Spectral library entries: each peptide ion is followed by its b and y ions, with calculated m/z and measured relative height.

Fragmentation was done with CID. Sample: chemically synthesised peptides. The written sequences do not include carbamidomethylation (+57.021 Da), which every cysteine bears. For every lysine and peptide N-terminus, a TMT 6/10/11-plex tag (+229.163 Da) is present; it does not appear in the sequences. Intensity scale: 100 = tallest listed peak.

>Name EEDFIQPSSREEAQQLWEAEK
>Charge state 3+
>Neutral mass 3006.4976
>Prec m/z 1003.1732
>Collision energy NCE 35
Ion m/z	relative abundance	Ion
359.213	7	b1
376.276	14	y1
488.255	10	b2
505.318	9	y2
576.355	25	y3
603.282	63	b3
705.398	17	y4
709.859	6	b10++
750.351	21	b4
774.381	5	b11++
838.902	23	b12++
863.435	23	b5
873.455	3	y12++
874.420	8	b13++
891.477	31	y5
916.971	6	y13++
938.450	14	b14++
960.487	6	y14++
991.493	23	b6
1009.013	7	y15++
1059.021	28	b16++
1073.042	3	y16++
1088.546	2	b7
1129.584	13	y17++
1132.620	5	y7
1152.061	15	b17++
1175.578	2	b8
1203.119	100	y18++
1216.582	28	b18++
1252.101	10	b19++
1260.679	16	y8
1262.610	1	b9
1316.622	21	b20++
1325.153	13	y20++
1331.716	10	y9
1418.711	10	b10
1460.758	3	y10
1589.801	2	y11
1676.797	2	b12
1747.834	1	b13
1875.892	1	b14